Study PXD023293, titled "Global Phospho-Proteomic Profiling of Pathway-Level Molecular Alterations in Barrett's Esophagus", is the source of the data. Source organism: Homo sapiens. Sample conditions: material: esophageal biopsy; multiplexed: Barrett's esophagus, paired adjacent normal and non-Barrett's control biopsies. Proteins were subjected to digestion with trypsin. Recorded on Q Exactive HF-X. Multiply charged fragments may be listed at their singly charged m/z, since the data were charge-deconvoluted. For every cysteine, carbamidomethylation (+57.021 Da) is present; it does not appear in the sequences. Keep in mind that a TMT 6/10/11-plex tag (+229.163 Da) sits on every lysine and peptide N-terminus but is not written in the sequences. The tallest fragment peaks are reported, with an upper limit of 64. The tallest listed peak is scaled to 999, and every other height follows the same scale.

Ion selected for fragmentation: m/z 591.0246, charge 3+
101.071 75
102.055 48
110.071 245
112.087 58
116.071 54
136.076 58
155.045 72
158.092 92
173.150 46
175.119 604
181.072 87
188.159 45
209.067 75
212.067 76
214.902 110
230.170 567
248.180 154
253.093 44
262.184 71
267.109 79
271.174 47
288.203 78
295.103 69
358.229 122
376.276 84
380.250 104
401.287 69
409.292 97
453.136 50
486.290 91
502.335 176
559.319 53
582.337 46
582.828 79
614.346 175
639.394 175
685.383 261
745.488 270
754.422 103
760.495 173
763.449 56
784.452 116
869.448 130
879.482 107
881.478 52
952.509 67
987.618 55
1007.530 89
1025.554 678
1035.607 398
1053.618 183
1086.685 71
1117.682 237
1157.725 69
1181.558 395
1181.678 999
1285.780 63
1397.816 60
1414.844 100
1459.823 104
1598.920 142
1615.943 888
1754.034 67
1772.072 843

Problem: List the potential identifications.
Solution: QQQAVIEVNKR (prob. 99%)

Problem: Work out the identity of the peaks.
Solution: imm(Q) at 101.071; imm(E) at 102.055; imm(R-NH3) at 112.087; y1-NH3+ at 158.092; y1+ at 175.119; intact tag at 230.170; b1+ at 358.229; b2+ at 486.290; b3+ at 614.346; b4+ at 685.383; y4+ at 745.488; b5+ at 784.452; y6+ at 987.618; y7+ at 1086.685; y8+ at 1157.725; y9+ at 1285.780

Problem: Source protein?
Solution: Isoform 3 of Collagen alpha-3(VI) chain (COL6A3, P12111-3), residues 27 to 37 (other genes whose proteins hold it: 1).

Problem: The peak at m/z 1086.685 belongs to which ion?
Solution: The ion y7+ gives the peak at m/z 1086.685; it corresponds to the last 7 residues (VIEVNKR), charge 1+.

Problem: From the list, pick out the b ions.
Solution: b1, b2, b3, b4 and b5.